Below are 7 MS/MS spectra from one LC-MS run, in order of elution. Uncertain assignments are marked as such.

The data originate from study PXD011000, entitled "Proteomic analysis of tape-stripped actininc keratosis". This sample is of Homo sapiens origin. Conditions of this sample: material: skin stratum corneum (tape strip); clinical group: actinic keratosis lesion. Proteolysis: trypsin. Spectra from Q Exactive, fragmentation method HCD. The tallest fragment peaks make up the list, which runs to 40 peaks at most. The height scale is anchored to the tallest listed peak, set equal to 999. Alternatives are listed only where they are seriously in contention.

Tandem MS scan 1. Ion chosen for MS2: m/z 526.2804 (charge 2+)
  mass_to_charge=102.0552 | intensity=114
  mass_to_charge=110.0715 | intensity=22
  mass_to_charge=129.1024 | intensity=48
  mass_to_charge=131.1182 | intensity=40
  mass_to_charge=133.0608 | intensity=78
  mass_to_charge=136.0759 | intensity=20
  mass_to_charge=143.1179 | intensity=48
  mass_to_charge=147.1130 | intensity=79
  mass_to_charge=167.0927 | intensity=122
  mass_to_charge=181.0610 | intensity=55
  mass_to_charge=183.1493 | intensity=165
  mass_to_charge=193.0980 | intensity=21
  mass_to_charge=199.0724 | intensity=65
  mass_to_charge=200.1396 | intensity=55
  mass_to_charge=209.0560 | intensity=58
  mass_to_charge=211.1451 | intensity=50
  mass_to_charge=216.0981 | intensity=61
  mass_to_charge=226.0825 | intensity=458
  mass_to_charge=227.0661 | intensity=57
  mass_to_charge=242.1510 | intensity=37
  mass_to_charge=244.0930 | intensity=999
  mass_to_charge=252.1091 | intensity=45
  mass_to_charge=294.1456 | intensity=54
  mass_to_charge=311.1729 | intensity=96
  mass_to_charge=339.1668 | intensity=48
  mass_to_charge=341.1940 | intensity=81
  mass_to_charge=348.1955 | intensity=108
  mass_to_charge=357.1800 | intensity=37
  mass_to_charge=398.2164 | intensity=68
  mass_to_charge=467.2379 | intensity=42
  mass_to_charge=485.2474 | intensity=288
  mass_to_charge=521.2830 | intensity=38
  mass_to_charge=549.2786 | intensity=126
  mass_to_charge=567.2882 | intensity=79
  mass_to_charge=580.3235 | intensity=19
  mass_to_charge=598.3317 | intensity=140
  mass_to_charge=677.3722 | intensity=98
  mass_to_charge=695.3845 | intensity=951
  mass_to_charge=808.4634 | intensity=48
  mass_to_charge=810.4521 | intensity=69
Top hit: ENLPISGH[Carbamidomethyl]K [0.90]
Elemental formula: C45H74N14O15
Precursor mass error: +0.4 ppm
Matched intensity: 82%
Measured neutral mass: 1050.546 Da
Stretches of unproven order: E1-N2
Peak assignments:
  mass_to_charge=102.0552 | intensity=114 | ion=a1
  mass_to_charge=110.0715 | intensity=22 | ion=immonium H
  mass_to_charge=129.1024 | intensity=48 | ion=y1-H2O
  mass_to_charge=131.1182 | intensity=40 | ion=?
  mass_to_charge=133.0608 | intensity=78 | ion=?
  mass_to_charge=136.0759 | intensity=20 | ion=?
  mass_to_charge=143.1179 | intensity=48 | ion=?
  mass_to_charge=147.1130 | intensity=79 | ion=y1
  mass_to_charge=167.0927 | intensity=122 | ion=?
  mass_to_charge=181.0610 | intensity=55 | ion=?
  mass_to_charge=183.1493 | intensity=165 | ion=internal LP-CO
  mass_to_charge=193.0980 | intensity=21 | ion=?
  mass_to_charge=199.0724 | intensity=65 | ion=?
  mass_to_charge=200.1396 | intensity=55 | ion=?
  mass_to_charge=209.0560 | intensity=58 | ion=?
  mass_to_charge=211.1451 | intensity=50 | ion=internal LP
  mass_to_charge=216.0981 | intensity=61 | ion=a2
  mass_to_charge=226.0825 | intensity=458 | ion=b2-H2O
  mass_to_charge=227.0661 | intensity=57 | ion=b2-NH3
  mass_to_charge=242.1510 | intensity=37 | ion=?
  mass_to_charge=244.0930 | intensity=999 | ion=b2
  mass_to_charge=252.1091 | intensity=45 | ion=internal GH[Carbamidomethyl]
  mass_to_charge=294.1456 | intensity=54 | ion=?
  mass_to_charge=311.1729 | intensity=96 | ion=?
  mass_to_charge=339.1668 | intensity=48 | ion=b3-H2O
  mass_to_charge=341.1940 | intensity=81 | ion=y2
  mass_to_charge=348.1955 | intensity=108 | ion=y6(2+)
  mass_to_charge=357.1800 | intensity=37 | ion=b3
  mass_to_charge=398.2164 | intensity=68 | ion=y3
  mass_to_charge=467.2379 | intensity=42 | ion=y4-H2O
  mass_to_charge=485.2474 | intensity=288 | ion=y4
  mass_to_charge=521.2830 | intensity=38 | ion=?
  mass_to_charge=549.2786 | intensity=126 | ion=internal PISGH[Carbamidomethyl]
  mass_to_charge=567.2882 | intensity=79 | ion=?
  mass_to_charge=580.3235 | intensity=19 | ion=y5-H2O
  mass_to_charge=598.3317 | intensity=140 | ion=y5
  mass_to_charge=677.3722 | intensity=98 | ion=y6-H2O
  mass_to_charge=695.3845 | intensity=951 | ion=y6
  mass_to_charge=808.4634 | intensity=48 | ion=y7
  mass_to_charge=810.4521 | intensity=69 | ion=?

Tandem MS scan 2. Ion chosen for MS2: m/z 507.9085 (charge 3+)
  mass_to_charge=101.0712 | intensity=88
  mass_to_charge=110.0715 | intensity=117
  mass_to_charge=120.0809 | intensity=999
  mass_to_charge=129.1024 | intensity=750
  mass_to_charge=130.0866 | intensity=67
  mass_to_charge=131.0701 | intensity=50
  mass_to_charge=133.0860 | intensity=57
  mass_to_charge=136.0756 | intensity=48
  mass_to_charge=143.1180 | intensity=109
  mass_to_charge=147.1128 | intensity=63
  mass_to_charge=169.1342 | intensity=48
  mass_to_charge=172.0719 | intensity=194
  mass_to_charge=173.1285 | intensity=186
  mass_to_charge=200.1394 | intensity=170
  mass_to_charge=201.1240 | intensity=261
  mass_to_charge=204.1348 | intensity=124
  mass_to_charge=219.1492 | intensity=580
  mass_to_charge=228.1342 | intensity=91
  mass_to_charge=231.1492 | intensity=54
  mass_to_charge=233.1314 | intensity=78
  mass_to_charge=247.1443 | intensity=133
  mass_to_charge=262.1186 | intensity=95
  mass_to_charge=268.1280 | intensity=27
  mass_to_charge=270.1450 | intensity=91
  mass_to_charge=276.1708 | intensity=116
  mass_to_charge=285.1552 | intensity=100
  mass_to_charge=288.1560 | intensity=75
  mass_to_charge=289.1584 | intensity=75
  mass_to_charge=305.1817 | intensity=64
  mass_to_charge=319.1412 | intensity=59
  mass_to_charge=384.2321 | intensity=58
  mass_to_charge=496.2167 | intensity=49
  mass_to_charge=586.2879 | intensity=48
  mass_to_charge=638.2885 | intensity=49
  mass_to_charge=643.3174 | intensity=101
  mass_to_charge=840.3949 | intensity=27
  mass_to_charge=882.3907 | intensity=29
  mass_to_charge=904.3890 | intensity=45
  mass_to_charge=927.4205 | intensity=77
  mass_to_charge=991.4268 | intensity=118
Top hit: VFNGLSNM[Oxidation]GSH[Carbamidomethyl]TGK [0.70]
Measured neutral mass: 1520.704 Da
Peak assignments:
  mass_to_charge=101.0712 | intensity=88 | ion=?
  mass_to_charge=110.0715 | intensity=117 | ion=immonium H
  mass_to_charge=120.0809 | intensity=999 | ion=immonium F
  mass_to_charge=129.1024 | intensity=750 | ion=y1-H2O
  mass_to_charge=130.0866 | intensity=67 | ion=y1-NH3
  mass_to_charge=131.0701 | intensity=50 | ion=?
  mass_to_charge=133.0860 | intensity=57 | ion=?
  mass_to_charge=136.0756 | intensity=48 | ion=?
  mass_to_charge=143.1180 | intensity=109 | ion=?
  mass_to_charge=147.1128 | intensity=63 | ion=y1
  mass_to_charge=169.1342 | intensity=48 | ion=?
  mass_to_charge=172.0719 | intensity=194 | ion=internal NG
  mass_to_charge=173.1285 | intensity=186 | ion=internal LS-CO
  mass_to_charge=200.1394 | intensity=170 | ion=?
  mass_to_charge=201.1240 | intensity=261 | ion=internal LS
  mass_to_charge=204.1348 | intensity=124 | ion=y2
  mass_to_charge=219.1492 | intensity=580 | ion=a2
  mass_to_charge=228.1342 | intensity=91 | ion=?
  mass_to_charge=231.1492 | intensity=54 | ion=?
  mass_to_charge=233.1314 | intensity=78 | ion=?
  mass_to_charge=247.1443 | intensity=133 | ion=b2
  mass_to_charge=262.1186 | intensity=95 | ion=internal FN
  mass_to_charge=268.1280 | intensity=27 | ion=?
  mass_to_charge=270.1450 | intensity=91 | ion=?
  mass_to_charge=276.1708 | intensity=116 | ion=?
  mass_to_charge=285.1552 | intensity=100 | ion=internal NGL
  mass_to_charge=288.1560 | intensity=75 | ion=y3-NH3
  mass_to_charge=289.1584 | intensity=75 | ion=?
  mass_to_charge=305.1817 | intensity=64 | ion=y3
  mass_to_charge=319.1412 | intensity=59 | ion=internal FNG
  mass_to_charge=384.2321 | intensity=58 | ion=?
  mass_to_charge=496.2167 | intensity=49 | ion=y9(2+)
  mass_to_charge=586.2879 | intensity=48 | ion=y5
  mass_to_charge=638.2885 | intensity=49 | ion=y12(2+)
  mass_to_charge=643.3174 | intensity=101 | ion=y6
  mass_to_charge=840.3949 | intensity=27 | ion=y8-CH4SO
  mass_to_charge=882.3907 | intensity=29 | ion=?
  mass_to_charge=904.3890 | intensity=45 | ion=y8
  mass_to_charge=927.4205 | intensity=77 | ion=?
  mass_to_charge=991.4268 | intensity=118 | ion=y9

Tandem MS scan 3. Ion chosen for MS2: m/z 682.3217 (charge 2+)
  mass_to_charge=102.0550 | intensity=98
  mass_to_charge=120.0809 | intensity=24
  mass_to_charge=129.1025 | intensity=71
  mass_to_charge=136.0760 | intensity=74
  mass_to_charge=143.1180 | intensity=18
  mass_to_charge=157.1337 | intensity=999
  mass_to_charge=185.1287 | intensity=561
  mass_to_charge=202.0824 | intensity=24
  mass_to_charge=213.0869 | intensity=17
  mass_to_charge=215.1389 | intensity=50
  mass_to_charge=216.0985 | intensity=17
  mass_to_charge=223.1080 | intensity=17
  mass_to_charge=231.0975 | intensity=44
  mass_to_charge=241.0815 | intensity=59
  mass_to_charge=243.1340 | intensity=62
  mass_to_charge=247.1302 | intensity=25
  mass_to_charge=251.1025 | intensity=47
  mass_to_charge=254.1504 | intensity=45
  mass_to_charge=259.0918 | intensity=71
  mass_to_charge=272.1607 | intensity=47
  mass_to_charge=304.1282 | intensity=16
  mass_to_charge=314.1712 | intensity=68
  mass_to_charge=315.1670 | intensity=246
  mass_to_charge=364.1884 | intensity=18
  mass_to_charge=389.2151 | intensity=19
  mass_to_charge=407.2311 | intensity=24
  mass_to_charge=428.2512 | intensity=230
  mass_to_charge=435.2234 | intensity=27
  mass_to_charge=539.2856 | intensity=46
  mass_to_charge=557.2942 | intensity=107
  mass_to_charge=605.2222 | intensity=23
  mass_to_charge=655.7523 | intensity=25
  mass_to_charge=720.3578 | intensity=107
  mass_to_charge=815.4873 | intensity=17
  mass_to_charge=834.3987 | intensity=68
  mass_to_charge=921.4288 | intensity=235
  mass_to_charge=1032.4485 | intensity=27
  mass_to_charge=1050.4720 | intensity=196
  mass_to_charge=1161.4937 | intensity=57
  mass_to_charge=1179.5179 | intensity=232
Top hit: ALEESNYELE[Dehydrated]GK [0.85]
Elemental formula: C59H90N14O23
Precursor mass error: -1.1 ppm
Matched intensity: 88%
Measured neutral mass: 1362.629 Da
Stretches of unproven order: A1-L2, E10-K12
Peak assignments:
  mass_to_charge=102.0550 | intensity=98 | ion=immonium E
  mass_to_charge=120.0809 | intensity=24 | ion=?
  mass_to_charge=129.1025 | intensity=71 | ion=y1-H2O
  mass_to_charge=136.0760 | intensity=74 | ion=immonium Y
  mass_to_charge=143.1180 | intensity=18 | ion=?
  mass_to_charge=157.1337 | intensity=999 | ion=a2
  mass_to_charge=185.1287 | intensity=561 | ion=b2
  mass_to_charge=202.0824 | intensity=24 | ion=internal SN
  mass_to_charge=213.0869 | intensity=17 | ion=?
  mass_to_charge=215.1389 | intensity=50 | ion=internal LE-CO
  mass_to_charge=216.0985 | intensity=17 | ion=?
  mass_to_charge=223.1080 | intensity=17 | ion=?
  mass_to_charge=231.0975 | intensity=44 | ion=internal EE-CO
  mass_to_charge=241.0815 | intensity=59 | ion=internal EE-H2O
  mass_to_charge=243.1340 | intensity=62 | ion=internal LE
  mass_to_charge=247.1302 | intensity=25 | ion=?
  mass_to_charge=251.1025 | intensity=47 | ion=?
  mass_to_charge=254.1504 | intensity=45 | ion=?
  mass_to_charge=259.0918 | intensity=71 | ion=internal EE
  mass_to_charge=272.1607 | intensity=47 | ion=?
  mass_to_charge=304.1282 | intensity=16 | ion=?
  mass_to_charge=314.1712 | intensity=68 | ion=b3
  mass_to_charge=315.1670 | intensity=246 | ion=y3
  mass_to_charge=364.1884 | intensity=18 | ion=?
  mass_to_charge=389.2151 | intensity=19 | ion=?
  mass_to_charge=407.2311 | intensity=24 | ion=?
  mass_to_charge=428.2512 | intensity=230 | ion=y4
  mass_to_charge=435.2234 | intensity=27 | ion=?
  mass_to_charge=539.2856 | intensity=46 | ion=y5-H2O
  mass_to_charge=557.2942 | intensity=107 | ion=y5
  mass_to_charge=605.2222 | intensity=23 | ion=?
  mass_to_charge=655.7523 | intensity=25 | ion=?
  mass_to_charge=720.3578 | intensity=107 | ion=y6
  mass_to_charge=815.4873 | intensity=17 | ion=?
  mass_to_charge=834.3987 | intensity=68 | ion=y7
  mass_to_charge=921.4288 | intensity=235 | ion=y8
  mass_to_charge=1032.4485 | intensity=27 | ion=b9-NH3
  mass_to_charge=1050.4720 | intensity=196 | ion=y9
  mass_to_charge=1161.4937 | intensity=57 | ion=?
  mass_to_charge=1179.5179 | intensity=232 | ion=y10

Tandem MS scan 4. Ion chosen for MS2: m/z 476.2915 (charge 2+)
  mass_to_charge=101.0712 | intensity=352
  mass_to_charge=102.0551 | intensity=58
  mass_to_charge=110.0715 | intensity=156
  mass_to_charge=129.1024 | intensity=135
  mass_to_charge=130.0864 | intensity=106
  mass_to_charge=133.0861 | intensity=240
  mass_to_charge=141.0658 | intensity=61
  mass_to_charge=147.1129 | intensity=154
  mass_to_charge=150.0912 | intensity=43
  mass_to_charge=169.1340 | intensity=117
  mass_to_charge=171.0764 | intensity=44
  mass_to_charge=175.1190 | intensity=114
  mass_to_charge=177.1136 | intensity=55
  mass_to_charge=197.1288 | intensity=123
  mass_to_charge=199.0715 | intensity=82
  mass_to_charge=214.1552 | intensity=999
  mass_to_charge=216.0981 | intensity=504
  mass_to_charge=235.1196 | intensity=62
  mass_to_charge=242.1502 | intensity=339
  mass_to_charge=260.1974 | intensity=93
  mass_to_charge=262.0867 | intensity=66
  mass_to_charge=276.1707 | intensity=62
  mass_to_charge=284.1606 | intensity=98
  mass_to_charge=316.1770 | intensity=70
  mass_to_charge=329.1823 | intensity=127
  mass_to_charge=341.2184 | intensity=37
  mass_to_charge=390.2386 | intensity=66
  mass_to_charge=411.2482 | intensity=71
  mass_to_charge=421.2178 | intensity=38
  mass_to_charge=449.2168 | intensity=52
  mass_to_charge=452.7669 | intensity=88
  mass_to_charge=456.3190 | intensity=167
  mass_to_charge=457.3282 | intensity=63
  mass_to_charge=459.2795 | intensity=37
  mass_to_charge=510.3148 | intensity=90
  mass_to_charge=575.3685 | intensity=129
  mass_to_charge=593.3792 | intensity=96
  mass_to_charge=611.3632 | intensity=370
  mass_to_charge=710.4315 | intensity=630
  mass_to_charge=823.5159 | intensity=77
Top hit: QLGKAH[Carbamidomethyl]LK [0.50]
Measured neutral mass: 950.568 Da
Peak assignments:
  mass_to_charge=101.0712 | intensity=352 | ion=a1
  mass_to_charge=102.0551 | intensity=58 | ion=?
  mass_to_charge=110.0715 | intensity=156 | ion=immonium H
  mass_to_charge=129.1024 | intensity=135 | ion=y1-H2O
  mass_to_charge=130.0864 | intensity=106 | ion=y1-NH3
  mass_to_charge=133.0861 | intensity=240 | ion=?
  mass_to_charge=141.0658 | intensity=61 | ion=?
  mass_to_charge=147.1129 | intensity=154 | ion=y1
  mass_to_charge=150.0912 | intensity=43 | ion=?
  mass_to_charge=169.1340 | intensity=117 | ion=?
  mass_to_charge=171.0764 | intensity=44 | ion=?
  mass_to_charge=175.1190 | intensity=114 | ion=?
  mass_to_charge=177.1136 | intensity=55 | ion=?
  mass_to_charge=197.1288 | intensity=123 | ion=?
  mass_to_charge=199.0715 | intensity=82 | ion=?
  mass_to_charge=214.1552 | intensity=999 | ion=a2
  mass_to_charge=216.0981 | intensity=504 | ion=?
  mass_to_charge=235.1196 | intensity=62 | ion=?
  mass_to_charge=242.1502 | intensity=339 | ion=b2
  mass_to_charge=260.1974 | intensity=93 | ion=y2
  mass_to_charge=262.0867 | intensity=66 | ion=?
  mass_to_charge=276.1707 | intensity=62 | ion=?
  mass_to_charge=284.1606 | intensity=98 | ion=?
  mass_to_charge=316.1770 | intensity=70 | ion=?
  mass_to_charge=329.1823 | intensity=127 | ion=?
  mass_to_charge=341.2184 | intensity=37 | ion=?
  mass_to_charge=390.2386 | intensity=66 | ion=?
  mass_to_charge=411.2482 | intensity=71 | ion=?
  mass_to_charge=421.2178 | intensity=38 | ion=?
  mass_to_charge=449.2168 | intensity=52 | ion=?
  mass_to_charge=452.7669 | intensity=88 | ion=?
  mass_to_charge=456.3190 | intensity=167 | ion=?
  mass_to_charge=457.3282 | intensity=63 | ion=?
  mass_to_charge=459.2795 | intensity=37 | ion=?
  mass_to_charge=510.3148 | intensity=90 | ion=?
  mass_to_charge=575.3685 | intensity=129 | ion=?
  mass_to_charge=593.3792 | intensity=96 | ion=?
  mass_to_charge=611.3632 | intensity=370 | ion=?
  mass_to_charge=710.4315 | intensity=630 | ion=y6
  mass_to_charge=823.5159 | intensity=77 | ion=y7

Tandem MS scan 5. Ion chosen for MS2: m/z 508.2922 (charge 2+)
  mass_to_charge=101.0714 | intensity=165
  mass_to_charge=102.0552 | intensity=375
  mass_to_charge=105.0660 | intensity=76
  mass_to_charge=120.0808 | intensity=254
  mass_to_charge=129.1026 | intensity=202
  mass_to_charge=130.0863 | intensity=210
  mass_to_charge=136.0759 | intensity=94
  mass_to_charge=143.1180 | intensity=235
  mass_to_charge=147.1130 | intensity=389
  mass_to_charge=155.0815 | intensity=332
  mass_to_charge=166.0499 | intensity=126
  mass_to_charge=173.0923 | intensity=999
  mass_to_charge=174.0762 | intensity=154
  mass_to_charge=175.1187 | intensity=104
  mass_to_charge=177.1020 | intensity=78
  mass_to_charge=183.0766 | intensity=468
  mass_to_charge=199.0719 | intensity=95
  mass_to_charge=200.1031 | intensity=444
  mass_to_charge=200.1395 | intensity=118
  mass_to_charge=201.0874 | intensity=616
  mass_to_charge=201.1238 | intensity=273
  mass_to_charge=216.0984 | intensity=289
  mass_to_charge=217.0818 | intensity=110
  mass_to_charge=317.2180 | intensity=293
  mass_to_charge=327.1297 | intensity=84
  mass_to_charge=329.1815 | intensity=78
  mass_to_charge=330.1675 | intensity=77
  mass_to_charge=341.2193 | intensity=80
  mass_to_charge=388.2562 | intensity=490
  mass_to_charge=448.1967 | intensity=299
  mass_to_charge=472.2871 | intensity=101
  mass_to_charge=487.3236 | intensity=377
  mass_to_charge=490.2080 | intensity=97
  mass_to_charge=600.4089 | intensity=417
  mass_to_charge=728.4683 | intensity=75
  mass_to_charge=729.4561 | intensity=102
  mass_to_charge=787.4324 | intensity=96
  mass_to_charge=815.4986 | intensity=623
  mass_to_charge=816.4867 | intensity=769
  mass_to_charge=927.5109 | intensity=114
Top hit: AQSQ[Deamidated]LVAGIK [0.80]; or AQ[Deamidated]SQLVAGIK [0.15]
These differ only in where the modification sits.
Measured neutral mass: 1014.570 Da
Peak assignments (best match):
  mass_to_charge=101.0714 | intensity=165 | ion=immonium Q
  mass_to_charge=102.0552 | intensity=375 | ion=?
  mass_to_charge=105.0660 | intensity=76 | ion=?
  mass_to_charge=120.0808 | intensity=254 | ion=?
  mass_to_charge=129.1026 | intensity=202 | ion=y1-H2O
  mass_to_charge=130.0863 | intensity=210 | ion=y1-NH3
  mass_to_charge=136.0759 | intensity=94 | ion=?
  mass_to_charge=143.1180 | intensity=235 | ion=?
  mass_to_charge=147.1130 | intensity=389 | ion=y1
  mass_to_charge=155.0815 | intensity=332 | ion=?
  mass_to_charge=166.0499 | intensity=126 | ion=?
  mass_to_charge=173.0923 | intensity=999 | ion=?
  mass_to_charge=174.0762 | intensity=154 | ion=?
  mass_to_charge=175.1187 | intensity=104 | ion=?
  mass_to_charge=177.1020 | intensity=78 | ion=?
  mass_to_charge=183.0766 | intensity=468 | ion=b2-NH3
  mass_to_charge=199.0719 | intensity=95 | ion=?
  mass_to_charge=200.1031 | intensity=444 | ion=b2
  mass_to_charge=200.1395 | intensity=118 | ion=?
  mass_to_charge=201.0874 | intensity=616 | ion=?
  mass_to_charge=201.1238 | intensity=273 | ion=?
  mass_to_charge=216.0984 | intensity=289 | ion=?
  mass_to_charge=217.0818 | intensity=110 | ion=?
  mass_to_charge=317.2180 | intensity=293 | ion=y3
  mass_to_charge=327.1297 | intensity=84 | ion=?
  mass_to_charge=329.1815 | intensity=78 | ion=?
  mass_to_charge=330.1675 | intensity=77 | ion=internal SQ[Deamidated]L
  mass_to_charge=341.2193 | intensity=80 | ion=internal LVAG
  mass_to_charge=388.2562 | intensity=490 | ion=y4
  mass_to_charge=448.1967 | intensity=299 | ion=?
  mass_to_charge=472.2871 | intensity=101 | ion=?
  mass_to_charge=487.3236 | intensity=377 | ion=y5
  mass_to_charge=490.2080 | intensity=97 | ion=?
  mass_to_charge=600.4089 | intensity=417 | ion=y6
  mass_to_charge=728.4683 | intensity=75 | ion=?
  mass_to_charge=729.4561 | intensity=102 | ion=y7
  mass_to_charge=787.4324 | intensity=96 | ion=?
  mass_to_charge=815.4986 | intensity=623 | ion=?
  mass_to_charge=816.4867 | intensity=769 | ion=y8
  mass_to_charge=927.5109 | intensity=114 | ion=y9-NH3

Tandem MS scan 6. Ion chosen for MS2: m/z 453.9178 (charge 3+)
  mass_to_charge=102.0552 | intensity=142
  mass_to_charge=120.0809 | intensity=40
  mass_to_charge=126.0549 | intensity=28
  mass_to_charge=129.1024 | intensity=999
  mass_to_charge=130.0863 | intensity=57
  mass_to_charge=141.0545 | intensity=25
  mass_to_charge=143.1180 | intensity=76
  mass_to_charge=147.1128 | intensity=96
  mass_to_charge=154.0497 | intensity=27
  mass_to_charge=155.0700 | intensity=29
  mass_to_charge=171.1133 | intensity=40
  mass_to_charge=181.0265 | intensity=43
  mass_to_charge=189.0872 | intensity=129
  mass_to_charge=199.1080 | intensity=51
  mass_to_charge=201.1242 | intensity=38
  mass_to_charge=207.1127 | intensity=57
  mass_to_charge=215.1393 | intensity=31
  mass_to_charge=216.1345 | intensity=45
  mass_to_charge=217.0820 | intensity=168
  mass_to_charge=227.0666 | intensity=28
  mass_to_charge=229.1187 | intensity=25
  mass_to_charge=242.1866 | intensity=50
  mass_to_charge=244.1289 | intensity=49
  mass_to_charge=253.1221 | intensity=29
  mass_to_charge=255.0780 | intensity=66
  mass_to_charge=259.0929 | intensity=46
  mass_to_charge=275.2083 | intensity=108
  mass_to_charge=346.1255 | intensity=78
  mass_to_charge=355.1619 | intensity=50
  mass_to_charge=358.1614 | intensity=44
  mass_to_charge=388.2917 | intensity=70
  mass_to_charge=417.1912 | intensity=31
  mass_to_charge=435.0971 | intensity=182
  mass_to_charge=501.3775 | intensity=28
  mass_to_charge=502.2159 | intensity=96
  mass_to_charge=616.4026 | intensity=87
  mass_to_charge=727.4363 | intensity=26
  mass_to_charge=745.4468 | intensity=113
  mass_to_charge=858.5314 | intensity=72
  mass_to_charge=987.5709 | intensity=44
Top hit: [Carbamidomethyl]-VSEEIEDIIKK [0.70]
Measured neutral mass: 1358.732 Da
Peak assignments:
  mass_to_charge=102.0552 | intensity=142 | ion=immonium E
  mass_to_charge=120.0809 | intensity=40 | ion=?
  mass_to_charge=126.0549 | intensity=28 | ion=?
  mass_to_charge=129.1024 | intensity=999 | ion=a1
  mass_to_charge=130.0863 | intensity=57 | ion=y1-NH3
  mass_to_charge=141.0545 | intensity=25 | ion=?
  mass_to_charge=143.1180 | intensity=76 | ion=?
  mass_to_charge=147.1128 | intensity=96 | ion=y1
  mass_to_charge=154.0497 | intensity=27 | ion=?
  mass_to_charge=155.0700 | intensity=29 | ion=?
  mass_to_charge=171.1133 | intensity=40 | ion=?
  mass_to_charge=181.0265 | intensity=43 | ion=?
  mass_to_charge=189.0872 | intensity=129 | ion=internal SE-CO
  mass_to_charge=199.1080 | intensity=51 | ion=?
  mass_to_charge=201.1242 | intensity=38 | ion=internal DI-CO
  mass_to_charge=207.1127 | intensity=57 | ion=?
  mass_to_charge=215.1393 | intensity=31 | ion=?
  mass_to_charge=216.1345 | intensity=45 | ion=a2
  mass_to_charge=217.0820 | intensity=168 | ion=internal SE
  mass_to_charge=227.0666 | intensity=28 | ion=?
  mass_to_charge=229.1187 | intensity=25 | ion=internal DI
  mass_to_charge=242.1866 | intensity=50 | ion=internal IK
  mass_to_charge=244.1289 | intensity=49 | ion=b2
  mass_to_charge=253.1221 | intensity=29 | ion=?
  mass_to_charge=255.0780 | intensity=66 | ion=?
  mass_to_charge=259.0929 | intensity=46 | ion=internal EE
  mass_to_charge=275.2083 | intensity=108 | ion=y2
  mass_to_charge=346.1255 | intensity=78 | ion=internal SEE
  mass_to_charge=355.1619 | intensity=50 | ion=b3-H2O
  mass_to_charge=358.1614 | intensity=44 | ion=internal IED
  mass_to_charge=388.2917 | intensity=70 | ion=y3
  mass_to_charge=417.1912 | intensity=31 | ion=?
  mass_to_charge=435.0971 | intensity=182 | ion=?
  mass_to_charge=501.3775 | intensity=28 | ion=y4
  mass_to_charge=502.2159 | intensity=96 | ion=b4
  mass_to_charge=616.4026 | intensity=87 | ion=y5
  mass_to_charge=727.4363 | intensity=26 | ion=y6-H2O
  mass_to_charge=745.4468 | intensity=113 | ion=y6
  mass_to_charge=858.5314 | intensity=72 | ion=y7
  mass_to_charge=987.5709 | intensity=44 | ion=y8

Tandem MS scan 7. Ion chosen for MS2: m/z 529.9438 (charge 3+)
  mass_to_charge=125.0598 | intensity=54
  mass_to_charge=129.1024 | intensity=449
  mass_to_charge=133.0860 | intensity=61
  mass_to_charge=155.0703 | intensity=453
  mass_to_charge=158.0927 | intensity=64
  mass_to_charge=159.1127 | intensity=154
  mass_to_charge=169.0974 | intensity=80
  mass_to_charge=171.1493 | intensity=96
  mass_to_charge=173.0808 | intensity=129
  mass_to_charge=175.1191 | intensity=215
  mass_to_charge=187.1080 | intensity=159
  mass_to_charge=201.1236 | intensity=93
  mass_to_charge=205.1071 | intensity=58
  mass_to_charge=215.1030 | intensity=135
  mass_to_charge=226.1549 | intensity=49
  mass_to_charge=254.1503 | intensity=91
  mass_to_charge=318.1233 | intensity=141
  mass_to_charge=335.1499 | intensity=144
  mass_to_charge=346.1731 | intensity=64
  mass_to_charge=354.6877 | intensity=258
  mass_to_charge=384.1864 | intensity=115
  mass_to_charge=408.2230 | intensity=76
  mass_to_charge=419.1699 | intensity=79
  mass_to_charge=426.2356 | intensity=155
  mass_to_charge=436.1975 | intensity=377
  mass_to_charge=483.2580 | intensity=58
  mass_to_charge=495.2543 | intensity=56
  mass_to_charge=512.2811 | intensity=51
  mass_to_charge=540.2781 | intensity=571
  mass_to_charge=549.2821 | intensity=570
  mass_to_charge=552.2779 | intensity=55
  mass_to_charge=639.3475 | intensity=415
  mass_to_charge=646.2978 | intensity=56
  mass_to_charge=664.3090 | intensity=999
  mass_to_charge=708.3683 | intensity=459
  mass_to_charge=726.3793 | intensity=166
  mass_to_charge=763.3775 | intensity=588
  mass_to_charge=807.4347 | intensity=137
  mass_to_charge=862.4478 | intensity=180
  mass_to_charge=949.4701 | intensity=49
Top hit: [Carbamidomethyl]-VPTANVSVVDLTC[Carbamidomethyl]R [0.75]
Measured neutral mass: 1586.810 Da
Peak assignments:
  mass_to_charge=125.0598 | intensity=54 | ion=?
  mass_to_charge=129.1024 | intensity=449 | ion=a1
  mass_to_charge=133.0860 | intensity=61 | ion=?
  mass_to_charge=155.0703 | intensity=453 | ion=?
  mass_to_charge=158.0927 | intensity=64 | ion=y1-NH3
  mass_to_charge=159.1127 | intensity=154 | ion=internal VS-CO
  mass_to_charge=169.0974 | intensity=80 | ion=internal VS-H2O
  mass_to_charge=171.1493 | intensity=96 | ion=?
  mass_to_charge=173.0808 | intensity=129 | ion=?
  mass_to_charge=175.1191 | intensity=215 | ion=y1
  mass_to_charge=187.1080 | intensity=159 | ion=internal VS
  mass_to_charge=201.1236 | intensity=93 | ion=?
  mass_to_charge=205.1071 | intensity=58 | ion=?
  mass_to_charge=215.1030 | intensity=135 | ion=internal VD
  mass_to_charge=226.1549 | intensity=49 | ion=a2
  mass_to_charge=254.1503 | intensity=91 | ion=b2
  mass_to_charge=318.1233 | intensity=141 | ion=y2-NH3
  mass_to_charge=335.1499 | intensity=144 | ion=y2
  mass_to_charge=346.1731 | intensity=64 | ion=?
  mass_to_charge=354.6877 | intensity=258 | ion=?
  mass_to_charge=384.1864 | intensity=115 | ion=internal PTAN
  mass_to_charge=408.2230 | intensity=76 | ion=b4-H2O
  mass_to_charge=419.1699 | intensity=79 | ion=y3-NH3
  mass_to_charge=426.2356 | intensity=155 | ion=b4
  mass_to_charge=436.1975 | intensity=377 | ion=y3
  mass_to_charge=483.2580 | intensity=58 | ion=internal PTANV
  mass_to_charge=495.2543 | intensity=56 | ion=?
  mass_to_charge=512.2811 | intensity=51 | ion=a5
  mass_to_charge=540.2781 | intensity=571 | ion=b5
  mass_to_charge=549.2821 | intensity=570 | ion=y4
  mass_to_charge=552.2779 | intensity=55 | ion=?
  mass_to_charge=639.3475 | intensity=415 | ion=b6
  mass_to_charge=646.2978 | intensity=56 | ion=y5-H2O
  mass_to_charge=664.3090 | intensity=999 | ion=y5
  mass_to_charge=708.3683 | intensity=459 | ion=b7-H2O
  mass_to_charge=726.3793 | intensity=166 | ion=b7
  mass_to_charge=763.3775 | intensity=588 | ion=y6
  mass_to_charge=807.4347 | intensity=137 | ion=b8-H2O
  mass_to_charge=862.4478 | intensity=180 | ion=y7
  mass_to_charge=949.4701 | intensity=49 | ion=y8